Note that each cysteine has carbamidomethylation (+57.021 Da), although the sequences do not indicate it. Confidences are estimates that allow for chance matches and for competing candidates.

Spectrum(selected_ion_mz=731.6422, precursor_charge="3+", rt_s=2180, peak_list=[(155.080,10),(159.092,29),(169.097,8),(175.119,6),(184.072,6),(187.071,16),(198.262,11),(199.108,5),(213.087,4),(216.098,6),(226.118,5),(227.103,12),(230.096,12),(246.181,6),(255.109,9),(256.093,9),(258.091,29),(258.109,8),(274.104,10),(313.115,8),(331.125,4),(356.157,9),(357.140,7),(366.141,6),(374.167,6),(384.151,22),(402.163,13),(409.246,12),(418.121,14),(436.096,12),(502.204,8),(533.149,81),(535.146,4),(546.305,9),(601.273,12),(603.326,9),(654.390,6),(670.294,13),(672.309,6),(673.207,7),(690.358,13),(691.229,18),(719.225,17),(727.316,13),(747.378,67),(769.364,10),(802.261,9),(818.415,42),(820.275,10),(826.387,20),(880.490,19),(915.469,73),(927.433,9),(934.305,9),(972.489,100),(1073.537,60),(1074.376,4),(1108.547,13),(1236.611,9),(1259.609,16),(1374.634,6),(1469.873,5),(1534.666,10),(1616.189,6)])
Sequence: AGSGEPCCDWTGPAGSGHYVK
Reliability: 0.99
PTMs: only the fixed ones
Formula: C92H133N27O32S2
Precursor error: -0.2 ppm
Explained intensity: 75%
Bonds covered: 15 of 20
Taxon: Schistosoma mansoni
Order taken from the database: A1-S3, G4-E5, P6-C7, V20-K21
Annotation: y2 at 246.18, y3 at 409.25, y4 at 546.31, y5 at 603.33, y6 at 690.36, y7 at 747.38, y8 at 818.42, y9 at 915.47, y10 at 972.49, y11 at 1073.54, y12 at 1259.61, y13 at 1374.63, y14 at 1534.67, b3 at 216.10, b5 at 402.16, b9 at 934.31, b4-H2O at 255.11, b5-H2O at 384.15, a5 at 374.17, int(GP) at 155.08, int(PA) at 169.10, int(GE) at 187.07, int(EP-CO) at 199.11, int(GPA) at 226.12, int(EP) at 227.10, int(PC-CO) at 230.10, int(SGE-H2O) at 256.09, int(PC) at 258.09, int(SGE) at 274.10, int(GSGE) at 331.13, int(PCC) at 418.12, int(CCD) at 436.10, int(PCCD) at 533.15, int(PCCDW) at 719.23, int(PCCDWT) at 820.28, imm W at 159.09

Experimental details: Sample: Schistosoma mansoni. Sample conditions: material: esophageal fragment; time: adult, 45 days after mouse infection. The protein sample was treated with trypsin for digestion.